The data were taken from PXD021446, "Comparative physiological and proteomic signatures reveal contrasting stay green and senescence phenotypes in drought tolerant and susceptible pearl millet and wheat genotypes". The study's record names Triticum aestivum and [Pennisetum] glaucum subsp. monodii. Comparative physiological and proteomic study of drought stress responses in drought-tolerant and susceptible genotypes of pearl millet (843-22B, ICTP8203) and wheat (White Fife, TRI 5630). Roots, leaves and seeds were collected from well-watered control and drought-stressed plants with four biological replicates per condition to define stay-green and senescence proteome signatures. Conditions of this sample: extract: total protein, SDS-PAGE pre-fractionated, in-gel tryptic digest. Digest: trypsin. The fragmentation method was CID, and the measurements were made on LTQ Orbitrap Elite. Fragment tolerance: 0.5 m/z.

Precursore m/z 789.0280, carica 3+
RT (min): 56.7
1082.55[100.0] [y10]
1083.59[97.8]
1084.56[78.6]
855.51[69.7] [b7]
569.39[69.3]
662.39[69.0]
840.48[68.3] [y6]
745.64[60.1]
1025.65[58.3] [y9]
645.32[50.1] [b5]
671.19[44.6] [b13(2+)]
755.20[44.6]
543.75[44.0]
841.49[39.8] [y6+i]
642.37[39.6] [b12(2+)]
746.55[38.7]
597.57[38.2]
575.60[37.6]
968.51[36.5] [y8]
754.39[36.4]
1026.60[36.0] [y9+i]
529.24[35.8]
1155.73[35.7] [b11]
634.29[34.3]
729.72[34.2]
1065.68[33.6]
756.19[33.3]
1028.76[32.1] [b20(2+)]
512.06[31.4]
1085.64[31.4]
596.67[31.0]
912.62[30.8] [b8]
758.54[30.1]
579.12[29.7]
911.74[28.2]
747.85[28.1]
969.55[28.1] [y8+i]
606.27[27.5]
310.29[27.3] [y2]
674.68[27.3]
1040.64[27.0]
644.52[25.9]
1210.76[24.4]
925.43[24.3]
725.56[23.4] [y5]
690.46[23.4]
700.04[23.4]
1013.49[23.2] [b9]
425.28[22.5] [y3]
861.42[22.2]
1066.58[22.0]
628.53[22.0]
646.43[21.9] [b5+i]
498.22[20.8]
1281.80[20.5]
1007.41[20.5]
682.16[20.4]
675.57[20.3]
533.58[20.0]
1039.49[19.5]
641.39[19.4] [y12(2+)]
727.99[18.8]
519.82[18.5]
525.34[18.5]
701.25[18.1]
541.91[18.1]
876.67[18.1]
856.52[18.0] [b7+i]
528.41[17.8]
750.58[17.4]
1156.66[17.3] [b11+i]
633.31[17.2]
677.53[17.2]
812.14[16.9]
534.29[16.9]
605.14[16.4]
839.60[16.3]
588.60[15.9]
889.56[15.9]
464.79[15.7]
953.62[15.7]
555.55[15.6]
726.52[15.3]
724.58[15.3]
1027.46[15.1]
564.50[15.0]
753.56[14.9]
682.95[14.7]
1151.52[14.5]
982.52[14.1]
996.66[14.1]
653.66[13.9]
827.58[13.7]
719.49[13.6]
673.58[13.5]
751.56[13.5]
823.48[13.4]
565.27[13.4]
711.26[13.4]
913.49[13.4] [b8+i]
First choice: YSEHQPIGTAAQGGGADEK(carb)DYK
Match confidence: fairly confident, 90%
PTMs: carbamylation on K19 | Theoretical neutral mass: 2364.0618 Da | Share of listed intensity explained: 30% | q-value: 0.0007